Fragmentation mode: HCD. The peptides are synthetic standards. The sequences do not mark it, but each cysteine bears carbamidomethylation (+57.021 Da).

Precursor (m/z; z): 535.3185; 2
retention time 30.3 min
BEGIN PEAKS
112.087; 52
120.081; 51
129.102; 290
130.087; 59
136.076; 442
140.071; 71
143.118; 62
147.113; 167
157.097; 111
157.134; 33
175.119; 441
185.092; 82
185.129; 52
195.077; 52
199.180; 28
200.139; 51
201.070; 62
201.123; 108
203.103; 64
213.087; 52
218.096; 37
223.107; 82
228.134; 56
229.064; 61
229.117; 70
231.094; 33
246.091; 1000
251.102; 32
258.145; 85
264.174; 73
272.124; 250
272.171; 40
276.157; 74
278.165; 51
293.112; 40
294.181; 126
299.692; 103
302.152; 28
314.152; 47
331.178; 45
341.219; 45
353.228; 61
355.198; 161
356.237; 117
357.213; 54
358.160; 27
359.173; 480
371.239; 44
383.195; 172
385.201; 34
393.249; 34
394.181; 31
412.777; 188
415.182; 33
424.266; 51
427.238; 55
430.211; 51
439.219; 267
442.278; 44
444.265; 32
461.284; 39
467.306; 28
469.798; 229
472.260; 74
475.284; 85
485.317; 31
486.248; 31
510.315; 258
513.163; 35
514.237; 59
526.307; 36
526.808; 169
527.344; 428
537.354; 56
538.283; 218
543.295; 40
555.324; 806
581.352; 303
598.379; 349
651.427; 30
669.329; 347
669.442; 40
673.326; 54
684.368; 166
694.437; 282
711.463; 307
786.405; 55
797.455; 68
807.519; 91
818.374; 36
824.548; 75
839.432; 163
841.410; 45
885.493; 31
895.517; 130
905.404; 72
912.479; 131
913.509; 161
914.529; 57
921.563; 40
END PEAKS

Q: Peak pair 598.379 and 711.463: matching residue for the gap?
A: Subtraction gives 113.084, which matches the residue mass of leucine or isoleucine (L/I) (113.084).

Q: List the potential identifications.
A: MNILAPVRR
P(correct): 99%
Also possible: none

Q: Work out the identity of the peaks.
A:
mz,ion
175.119,y1
527.344,y4
264.174,y4^2
598.379,y5
299.692,y5^2
711.463,y6
356.237,y6^2
824.548,y7
412.777,y7^2
469.798,y8^2
246.091,b2
359.173,b3
472.260,b4
543.295,b5
895.517,b8
510.315,y4-NH3
581.352,y5-NH3
694.437,y6-NH3
807.519,y7-NH3
921.563,y8-NH3
461.284,y8-NH3^2
229.064,b2-NH3
218.096,a2
331.178,a3
444.265,a4
526.808,parent-NH3^2
157.134,LA-CO internal
185.129,LA internal
200.139,NI-CO internal
228.134,NI internal
341.219,NIL internal
353.228,PVR internal
424.266,APVR internal
112.087,Imm-R-NH3

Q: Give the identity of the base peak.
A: m/z 246.091 is assigned as b2, that is, the first 2 residues (MN), charge 1+.

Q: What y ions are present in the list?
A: y1, y4, y5, y6, y7 and y8.

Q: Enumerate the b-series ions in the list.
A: b2, b3, b4, b5 and b8.

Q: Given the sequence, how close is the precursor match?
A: Theoretical m/z 535.3186; mass error -0.2 ppm.